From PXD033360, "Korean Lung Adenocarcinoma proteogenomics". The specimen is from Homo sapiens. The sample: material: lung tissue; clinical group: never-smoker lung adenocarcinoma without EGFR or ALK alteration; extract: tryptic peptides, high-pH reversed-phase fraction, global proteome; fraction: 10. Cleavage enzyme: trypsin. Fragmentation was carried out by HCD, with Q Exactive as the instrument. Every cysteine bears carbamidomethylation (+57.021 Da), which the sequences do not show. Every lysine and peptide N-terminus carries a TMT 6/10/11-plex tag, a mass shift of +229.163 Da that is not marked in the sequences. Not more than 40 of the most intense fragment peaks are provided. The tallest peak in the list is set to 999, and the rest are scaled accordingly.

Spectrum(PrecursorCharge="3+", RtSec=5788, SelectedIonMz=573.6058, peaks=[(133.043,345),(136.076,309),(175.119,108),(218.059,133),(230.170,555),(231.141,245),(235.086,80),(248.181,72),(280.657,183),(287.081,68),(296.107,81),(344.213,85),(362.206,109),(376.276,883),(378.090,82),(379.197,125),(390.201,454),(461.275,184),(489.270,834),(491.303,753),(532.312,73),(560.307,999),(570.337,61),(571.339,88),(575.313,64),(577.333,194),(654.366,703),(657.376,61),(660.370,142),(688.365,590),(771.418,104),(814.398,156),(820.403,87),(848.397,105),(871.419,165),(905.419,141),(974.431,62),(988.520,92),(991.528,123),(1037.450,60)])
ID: CVAQCGCYDK (99%)
Modified residues: only the fixed ones
Chemical formula: C65[13C]8H117N17[15N]2O22S3
Theoretical neutral mass: 1717.7992 Da
Precursor error: -2.1 ppm
From protein: Mucin-5B (MUC5B, Q9HC84)
Location: 1214-1223
Species: Homo sapiens
Observed mass: 1717.796 Da
Residues the ladder does not order: none
Peak labels: 560.31 (b3), 376.28 (y1), 489.27 (b2), 491.30 (y2), 654.37 (y3), 688.37 (b4), 230.17 (whole tag), 390.20 (b1), 133.04 (Imm-C(cam)), 136.08 (Imm-Y), 461.28 (a2), 871.42 (y5), 814.40 (y4), 660.37 (a4), 905.42 (b6), 218.06 (internal CG), 362.21 (a1), 848.40 (b5), 820.40 (a5), 378.09 (internal CGC), 532.31 (a3)